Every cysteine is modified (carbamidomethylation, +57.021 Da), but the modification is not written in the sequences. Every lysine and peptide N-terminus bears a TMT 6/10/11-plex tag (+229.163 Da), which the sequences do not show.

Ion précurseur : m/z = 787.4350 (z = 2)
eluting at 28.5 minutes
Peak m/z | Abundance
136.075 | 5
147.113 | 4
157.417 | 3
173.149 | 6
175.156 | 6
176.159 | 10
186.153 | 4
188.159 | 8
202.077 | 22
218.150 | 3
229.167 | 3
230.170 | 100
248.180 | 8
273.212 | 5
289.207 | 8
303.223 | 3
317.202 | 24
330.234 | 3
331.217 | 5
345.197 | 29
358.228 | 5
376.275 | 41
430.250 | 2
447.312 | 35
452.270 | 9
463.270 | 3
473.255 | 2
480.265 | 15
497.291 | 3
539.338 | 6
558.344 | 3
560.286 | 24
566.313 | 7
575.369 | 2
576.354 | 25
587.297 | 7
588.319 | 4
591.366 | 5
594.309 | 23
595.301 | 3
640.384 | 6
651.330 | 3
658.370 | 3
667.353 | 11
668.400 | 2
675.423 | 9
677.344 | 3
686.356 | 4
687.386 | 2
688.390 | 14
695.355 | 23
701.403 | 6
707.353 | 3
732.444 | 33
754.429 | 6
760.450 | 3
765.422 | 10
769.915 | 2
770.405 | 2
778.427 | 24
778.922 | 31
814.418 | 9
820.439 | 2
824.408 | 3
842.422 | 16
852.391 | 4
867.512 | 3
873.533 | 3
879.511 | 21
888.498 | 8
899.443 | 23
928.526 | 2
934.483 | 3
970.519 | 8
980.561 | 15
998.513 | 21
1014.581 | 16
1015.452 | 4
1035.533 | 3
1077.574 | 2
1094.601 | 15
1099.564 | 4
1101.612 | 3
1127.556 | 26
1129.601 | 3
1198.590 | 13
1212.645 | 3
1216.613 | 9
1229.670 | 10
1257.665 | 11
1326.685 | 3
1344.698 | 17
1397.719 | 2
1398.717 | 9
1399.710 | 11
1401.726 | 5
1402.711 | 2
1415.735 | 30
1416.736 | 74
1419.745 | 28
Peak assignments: 376.275 y1 +K | 447.312 y2 +A | 591.366 y4 +GS | 754.429 y5 +Y | 867.512 y6 +I | 1014.581 y7 +F | 1129.601 y8 +N(+0.98) | 358.228 b1 +Q | 560.286 b3 +SN(+0.98) | 707.353 b4 +F | 820.439 b5 +I | 1127.556 b8 +YGS | 1198.590 b9 +A | 330.234 a1 | 1099.564 a8 | 778.427 precursor-H2O^2+ | 778.922 precursor-NH3^2+ | 136.075 imm Y | 230.170 intact tag
Peptide matches:
1. QSN(+0.98)FIYGSAK (99%)
Calculated monoisotopic mass: 1572.8554 Da
Precursor error: +0.1 ppm
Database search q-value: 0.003
Order not shown by the fragments: G7-S8

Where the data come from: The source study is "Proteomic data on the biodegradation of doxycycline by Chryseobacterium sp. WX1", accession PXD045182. Origin (species): Chryseobacterium sp. P567. Conditions of this sample: strain: WX1; material: cells; time: 24 h; medium: doxycycline degradation medium. The digest was prepared with trypsin. Instrument = Orbitrap Exploris 480; fragmentation = HCD.